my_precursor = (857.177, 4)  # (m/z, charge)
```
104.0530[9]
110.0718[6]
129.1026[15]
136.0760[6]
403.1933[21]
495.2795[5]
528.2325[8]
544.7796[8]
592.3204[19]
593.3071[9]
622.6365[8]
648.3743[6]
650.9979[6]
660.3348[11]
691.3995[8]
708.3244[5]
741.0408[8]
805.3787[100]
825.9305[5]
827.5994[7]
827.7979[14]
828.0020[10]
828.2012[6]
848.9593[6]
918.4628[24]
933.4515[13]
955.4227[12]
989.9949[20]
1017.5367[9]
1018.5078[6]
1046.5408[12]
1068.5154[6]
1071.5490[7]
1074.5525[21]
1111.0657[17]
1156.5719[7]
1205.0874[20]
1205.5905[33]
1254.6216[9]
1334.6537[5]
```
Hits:
  IMIHEDTDISKMHSLNLIEMGVIPDDTVMK: 90%
Calculated monoisotopic mass: 3424.6751 Da
Cleavages seen: 12 of 29
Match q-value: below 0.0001
Taxon: Methanococcus maripaludis
Measured neutral mass: 3424.679 Da
Residues the ladder does not order: I1-H4, E5-D8, S10-N16, D25-K30
Peak assignments:
```
104.0530[9] [imm(M)]
110.0718[6] [imm(H)]
129.1026[15] [y1-H2O+]
136.0760[6] [unknown]
403.1933[21] [y7++]
495.2795[5] [b4+]
528.2325[8] [internal-PDDTV]
544.7796[8] [unknown]
592.3204[19] [unknown]
593.3071[9] [unknown]
622.6365[8] [b16+++]
648.3743[6] [unknown]
650.9979[6] [unknown]
660.3348[11] [b17+++]
691.3995[8] [unknown]
708.3244[5] [y6+]
741.0408[8] [b19+++]
805.3787[100] [y7+]
825.9305[5] [unknown]
827.5994[7] [unknown]
827.7979[14] [unknown]
828.0020[10] [unknown]
828.2012[6] [unknown]
848.9593[6] [unknown]
918.4628[24] [y8+]
933.4515[13] [b16++]
955.4227[12] [b8+]
989.9949[20] [b17++]
1017.5367[9] [y9+]
1018.5078[6] [unknown]
1046.5408[12] [b18++]
1068.5154[6] [b9+]
1071.5490[7] [unknown]
1074.5525[21] [y10+]
1111.0657[17] [b19++]
1156.5719[7] [unknown]
1205.0874[20] [b21++]
1205.5905[33] [y11+]
1254.6216[9] [b22++]
1334.6537[5] [unknown]
```

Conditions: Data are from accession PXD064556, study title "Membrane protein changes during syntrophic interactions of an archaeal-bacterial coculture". Organisms in this study: Nitratidesulfovibrio vulgaris str. Hildenborough and Methanococcus maripaludis S2. Experimental condition: treatment: monoculture; material: whole cells; medium: CCMA medium, anaerobic, 37 °C; time: stationary phase. The digesting enzyme was trypsin. Instrument: Orbitrap Exploris 480 (fragmentation by HCD).